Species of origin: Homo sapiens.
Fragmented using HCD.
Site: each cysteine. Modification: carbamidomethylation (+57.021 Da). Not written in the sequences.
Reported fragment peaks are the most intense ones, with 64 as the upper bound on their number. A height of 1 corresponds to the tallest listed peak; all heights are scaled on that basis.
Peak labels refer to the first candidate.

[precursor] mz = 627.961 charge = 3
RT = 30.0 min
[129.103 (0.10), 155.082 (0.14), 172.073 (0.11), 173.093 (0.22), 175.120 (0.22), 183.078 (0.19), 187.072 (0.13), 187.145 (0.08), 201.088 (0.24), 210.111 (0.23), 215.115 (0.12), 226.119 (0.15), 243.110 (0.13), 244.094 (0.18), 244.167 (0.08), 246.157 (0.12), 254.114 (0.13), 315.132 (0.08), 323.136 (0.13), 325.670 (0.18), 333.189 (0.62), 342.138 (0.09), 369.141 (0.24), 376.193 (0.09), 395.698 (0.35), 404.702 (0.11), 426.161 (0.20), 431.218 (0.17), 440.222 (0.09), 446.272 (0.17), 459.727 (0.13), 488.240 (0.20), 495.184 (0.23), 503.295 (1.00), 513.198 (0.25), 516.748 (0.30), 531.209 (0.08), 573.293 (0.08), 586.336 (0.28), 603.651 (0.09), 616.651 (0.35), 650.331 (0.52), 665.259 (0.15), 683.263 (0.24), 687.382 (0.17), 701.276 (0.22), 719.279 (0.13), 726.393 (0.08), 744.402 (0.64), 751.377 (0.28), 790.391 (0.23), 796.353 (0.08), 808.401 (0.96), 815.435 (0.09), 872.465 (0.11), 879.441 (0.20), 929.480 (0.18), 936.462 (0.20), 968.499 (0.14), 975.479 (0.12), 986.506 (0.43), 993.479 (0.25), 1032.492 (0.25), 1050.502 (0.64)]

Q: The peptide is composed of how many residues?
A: Length: 21 residues.

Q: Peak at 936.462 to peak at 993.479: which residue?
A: It works out to 57.017, which fits glycine (G) (residue mass 57.021).

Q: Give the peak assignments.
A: {"internal GGG": 172.073, "a(2)": 173.093, "y(1)": 175.120, "b(2)-H2O": 183.078, "internal AD": 187.072, "b(2)": 201.088, "internal GGGA": 243.110, "internal ADG": 244.094, "y(2)": 246.157, "b(3)-H2O": 254.114, "internal AADG": 315.132, "y(6)++": 325.670, "y(3)": 333.189, "b(4)-H2O": 369.141, "y(7)++": 376.193, "y(8)-H2O++": 395.698, "y(8)++": 404.702, "b(5)-H2O": 426.161, "y(9)-H2O++": 431.218, "y(9)++": 440.222, "y(4)": 446.272, "y(10)-H2O++": 459.727, "y(11)-H2O++": 488.240, "y(5)": 503.295, "b(6)-H2O": 513.198, "y(12)-H2O++": 516.748, "b(6)": 531.209, "y(13)-H2O++": 573.293, "y(6)-CH4SO": 586.336, "y(6)": 650.331, "y(7)-CH4SO": 687.382, "b(8)-H2O": 701.276, "b(8)": 719.279, "y(8)-CH4SO": 744.402, "y(7)": 751.377, "y(8)-H2O": 790.391, "y(8)": 808.401, "y(9)-CH4SO": 815.435, "y(10)-CH4SO": 872.465, "y(9)": 879.441, "y(11)-CH4SO": 929.480, "y(10)": 936.462, "y(11)-H2O": 975.479, "y(12)-CH4SO": 986.506, "y(11)": 993.479, "y(12)-H2O": 1032.492, "y(12)": 1050.502}

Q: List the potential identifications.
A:
- EAADGSSTLGGGAGTM[+15.9949]GLSAR - high

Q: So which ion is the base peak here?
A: Assignment for m/z 503.295: y(5), i.e. the last 5 residues (GLSAR), charge 1+.

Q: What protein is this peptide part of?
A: Protocadherin gamma-A1 (PCDHGA1, Q9Y5H4), residues 857 to 877 (other genes whose proteins hold it: 21).

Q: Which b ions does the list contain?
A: b2, b6 and b8.

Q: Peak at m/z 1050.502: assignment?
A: At m/z 1050.502 the ion is y(12), which denotes the last 12 residues (GGGAGTMGLSAR), charge 1+.